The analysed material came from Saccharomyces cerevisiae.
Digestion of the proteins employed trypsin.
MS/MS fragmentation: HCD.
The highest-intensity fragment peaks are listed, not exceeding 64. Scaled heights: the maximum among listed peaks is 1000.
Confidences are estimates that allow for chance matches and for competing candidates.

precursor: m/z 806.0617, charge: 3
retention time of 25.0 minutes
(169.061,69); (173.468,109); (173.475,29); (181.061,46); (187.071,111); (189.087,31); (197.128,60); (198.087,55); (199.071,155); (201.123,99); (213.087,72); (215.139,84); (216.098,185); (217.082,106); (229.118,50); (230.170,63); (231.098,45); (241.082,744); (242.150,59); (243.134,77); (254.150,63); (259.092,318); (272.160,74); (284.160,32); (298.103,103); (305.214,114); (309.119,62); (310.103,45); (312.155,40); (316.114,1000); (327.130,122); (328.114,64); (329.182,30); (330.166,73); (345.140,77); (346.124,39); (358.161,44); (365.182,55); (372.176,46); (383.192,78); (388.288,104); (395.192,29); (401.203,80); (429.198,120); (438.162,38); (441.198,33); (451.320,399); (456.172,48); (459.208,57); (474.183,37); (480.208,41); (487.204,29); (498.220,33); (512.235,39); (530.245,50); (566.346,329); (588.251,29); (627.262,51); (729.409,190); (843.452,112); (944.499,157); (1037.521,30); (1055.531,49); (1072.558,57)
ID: [Acetyl]-SEGITDIEESQIQTNYDK[iTRAQ8plex] [99%]
Modified residues: acetylation on the N-terminus and an iTRAQ 8-plex tag on K18; Elemental formula: C95[13C]7H162N25[15N]O41; Precursor error: +1.5 ppm; Explained intensity: 86%; Backbone bonds with an ion: 10 of 17; From protein: ATP-dependent RNA helicase eIF4A (TIF1, P10081); Protein positions: 2-19; Residues the ladder does not order: S1-E2, D6-I12
Identified fragments:
- 169.061: int EG-H2O
- 187.071: int EG
- 189.087: int TD-CO
- 197.128: int IT-H2O
- 198.087: int SQ-H2O
- 199.071: int TD-H2O
- 201.123: int DI-CO
- 215.139: int IT
- 216.098: int SQ
- 217.082: int TD
- 229.118: int DI
- 231.098: a2
- 241.082: b2-H2O
- 242.150: int QI
- 243.134: int IE
- 254.150: int GIT-H2O
- 259.092: b2
- 272.160: int GIT
- 298.103: b3-H2O
- 305.214: tag ion
- 312.155: int ITD-H2O
- 316.114: b3
- 327.130: int ESQ-H2O
- 328.114: int EES-H2O
- 329.182: int SQI
- 330.166: int ITD
- 345.140: int ESQ
- 346.124: int EES
- 358.161: int DIE
- 372.176: int IEE
- 401.203: a4
- 429.198: b4
- 451.320: y1
- 459.208: int TDIE
- 474.183: int EESQ
- 487.204: int DIEE
- 512.235: b5-H2O
- 530.245: b5
- 566.346: y2
- 627.262: b6-H2O
- 729.409: y3
- 843.452: y4
- 944.499: y5
- 1055.531: y6-NH3
- 1072.558: y6